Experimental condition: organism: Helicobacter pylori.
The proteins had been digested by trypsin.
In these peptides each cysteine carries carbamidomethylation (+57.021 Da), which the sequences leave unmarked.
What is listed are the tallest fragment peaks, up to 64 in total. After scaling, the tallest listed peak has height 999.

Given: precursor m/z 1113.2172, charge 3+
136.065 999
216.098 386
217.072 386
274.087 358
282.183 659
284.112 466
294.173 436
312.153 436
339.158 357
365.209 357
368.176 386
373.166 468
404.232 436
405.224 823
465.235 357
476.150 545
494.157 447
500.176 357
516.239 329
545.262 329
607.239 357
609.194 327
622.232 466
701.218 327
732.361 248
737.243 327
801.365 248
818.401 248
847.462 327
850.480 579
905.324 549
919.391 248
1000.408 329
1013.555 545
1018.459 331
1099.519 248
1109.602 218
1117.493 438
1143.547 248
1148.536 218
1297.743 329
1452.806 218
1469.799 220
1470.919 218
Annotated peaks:
y2: 294.173
y7: 850.480
y8: 1013.555
y11: 1297.743
y13: 1469.799
b7: 622.232
b8: 737.243
b10: 905.324
b11: 1018.459
b12: 1117.493
y3-18: 404.232
y3-17: 405.224
y9-17: 1109.602
y13-17: 1452.806
b11-18: 1000.408
b12-18: 1099.519
a3: 216.098
PAL internal: 282.183
Peptide: GADGSSM(ox)DPALVTDGESYVATGNIYDTLVQFK
Est. probability: 90%
Modifications: oxidation on M7
Error: +28.6 ppm
Explained intensity: 44%
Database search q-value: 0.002
Precursor neutral mass: 3336.630 Da
Order not fixed by the main ion series: G1-M7, P9-A10, T13-V19, A20-T21, G22-I24, D26-Q30, F31-K32